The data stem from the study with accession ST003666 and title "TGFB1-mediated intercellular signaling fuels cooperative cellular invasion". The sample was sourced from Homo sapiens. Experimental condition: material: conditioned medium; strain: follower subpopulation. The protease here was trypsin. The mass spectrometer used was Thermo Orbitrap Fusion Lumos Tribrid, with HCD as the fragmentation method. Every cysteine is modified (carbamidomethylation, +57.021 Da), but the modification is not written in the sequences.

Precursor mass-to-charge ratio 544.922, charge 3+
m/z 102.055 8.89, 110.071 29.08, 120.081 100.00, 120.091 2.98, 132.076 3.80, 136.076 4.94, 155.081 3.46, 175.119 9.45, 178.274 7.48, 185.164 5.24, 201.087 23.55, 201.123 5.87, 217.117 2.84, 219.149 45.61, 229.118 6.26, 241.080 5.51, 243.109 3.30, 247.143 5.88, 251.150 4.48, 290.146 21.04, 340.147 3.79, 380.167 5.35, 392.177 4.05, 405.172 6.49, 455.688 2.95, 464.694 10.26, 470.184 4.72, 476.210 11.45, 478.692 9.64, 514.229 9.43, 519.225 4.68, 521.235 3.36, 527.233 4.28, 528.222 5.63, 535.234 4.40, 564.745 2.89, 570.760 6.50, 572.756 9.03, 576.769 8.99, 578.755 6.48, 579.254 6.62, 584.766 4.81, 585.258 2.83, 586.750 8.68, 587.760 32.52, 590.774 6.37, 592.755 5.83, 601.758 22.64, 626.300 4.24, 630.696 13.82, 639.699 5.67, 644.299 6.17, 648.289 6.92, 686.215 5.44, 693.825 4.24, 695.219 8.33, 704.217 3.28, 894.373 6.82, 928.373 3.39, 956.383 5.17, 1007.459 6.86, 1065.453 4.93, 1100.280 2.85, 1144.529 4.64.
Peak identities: no assignments
Match: unidentified
Measured neutral mass: 1631.744 Da